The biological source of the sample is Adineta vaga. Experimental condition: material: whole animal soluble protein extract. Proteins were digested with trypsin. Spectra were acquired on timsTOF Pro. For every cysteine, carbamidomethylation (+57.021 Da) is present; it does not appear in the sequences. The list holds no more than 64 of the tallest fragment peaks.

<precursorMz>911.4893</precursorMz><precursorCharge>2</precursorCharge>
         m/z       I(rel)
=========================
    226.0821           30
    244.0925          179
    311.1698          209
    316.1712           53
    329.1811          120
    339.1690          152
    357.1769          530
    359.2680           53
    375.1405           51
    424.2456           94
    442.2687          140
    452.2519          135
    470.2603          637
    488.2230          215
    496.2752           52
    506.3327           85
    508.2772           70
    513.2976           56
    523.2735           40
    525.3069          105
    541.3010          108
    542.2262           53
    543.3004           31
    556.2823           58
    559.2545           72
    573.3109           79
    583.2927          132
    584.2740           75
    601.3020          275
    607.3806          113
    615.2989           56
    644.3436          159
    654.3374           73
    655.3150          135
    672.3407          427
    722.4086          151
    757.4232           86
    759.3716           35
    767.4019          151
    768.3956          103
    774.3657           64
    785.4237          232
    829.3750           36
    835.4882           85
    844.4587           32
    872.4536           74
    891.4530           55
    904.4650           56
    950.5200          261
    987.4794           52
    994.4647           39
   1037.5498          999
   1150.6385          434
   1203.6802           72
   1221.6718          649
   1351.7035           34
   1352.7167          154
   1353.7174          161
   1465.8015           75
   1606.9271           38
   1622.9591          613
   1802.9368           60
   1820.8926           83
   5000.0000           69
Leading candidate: ENILMALSDLDTFLVK
Conf.: 0.99
Modifications: none
Chemical formula: C82H136N18O26S
Monoisotopic mass: 1820.9594 Da
Cleavages seen: 12 of 15
What each peak is: [(226.0821, "b2-H2O"), (244.0925, "b2"), (316.1712, "LMA internal"), (329.1811, "a3"), (339.1690, "b3-H2O"), (357.1769, "b3"), (359.2680, "y3"), (442.2687, "a4"), (452.2519, "b4-H2O"), (470.2603, "b4"), (506.3327, "y4"), (573.3109, "a5"), (583.2927, "b5-H2O"), (584.2740, "b5-NH3"), (601.3020, "b5"), (607.3806, "y5"), (644.3436, "a6"), (655.3150, "b6-NH3"), (672.3407, "b6"), (722.4086, "y6"), (757.4232, "a7"), (768.3956, "b7-NH3"), (785.4237, "b7"), (835.4882, "y7"), (844.4587, "a8"), (872.4536, "b8"), (950.5200, "y8"), (987.4794, "b9"), (1037.5498, "y9"), (1150.6385, "y10"), (1221.6718, "y11"), (1352.7167, "y12"), (1353.7174, "y12 isotope"), (1465.8015, "y13")]